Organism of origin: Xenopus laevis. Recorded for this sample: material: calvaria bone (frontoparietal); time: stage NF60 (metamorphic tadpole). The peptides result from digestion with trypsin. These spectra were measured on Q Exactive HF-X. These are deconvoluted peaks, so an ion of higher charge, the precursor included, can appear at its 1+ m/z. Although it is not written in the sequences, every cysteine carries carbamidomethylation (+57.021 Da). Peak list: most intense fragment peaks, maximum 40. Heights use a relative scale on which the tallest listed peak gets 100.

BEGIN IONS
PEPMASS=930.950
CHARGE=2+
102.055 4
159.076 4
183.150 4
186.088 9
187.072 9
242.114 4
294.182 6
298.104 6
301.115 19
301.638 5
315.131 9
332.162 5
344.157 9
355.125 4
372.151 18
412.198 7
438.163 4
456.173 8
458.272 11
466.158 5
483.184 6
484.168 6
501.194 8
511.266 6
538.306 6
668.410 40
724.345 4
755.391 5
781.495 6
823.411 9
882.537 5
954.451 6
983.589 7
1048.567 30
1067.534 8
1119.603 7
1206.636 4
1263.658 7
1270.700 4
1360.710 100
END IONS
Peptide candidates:
1. GENAEPGSAPWQVMLFK: 99%
Mods: none | Chemical formula: C84H125N21O25S | Monoisotopic mass: 1859.8876 Da | Explained intensity: 68% | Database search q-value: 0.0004 | Observed mass: 1859.885 Da
Identified fragments:
294.182  y2 +FK
538.306  y4 +ML
1048.567  y8
1119.603  y9 +A
1206.636  y10 +S
1263.658  y11 +G
1360.710  y12 +P
187.072  b2 +GE
301.115  b3 +N
372.151  b4 +A
501.194  b5 +E
355.125  b4-NH3
483.184  b5-H2O
484.168  b5-NH3
159.076  a2
344.157  a4
186.088  internal NA
242.114  internal PGS
315.131  internal ENA
412.198  internal PWQ
511.266  internal PWQV
755.391  internal PWQVML
102.055  imm E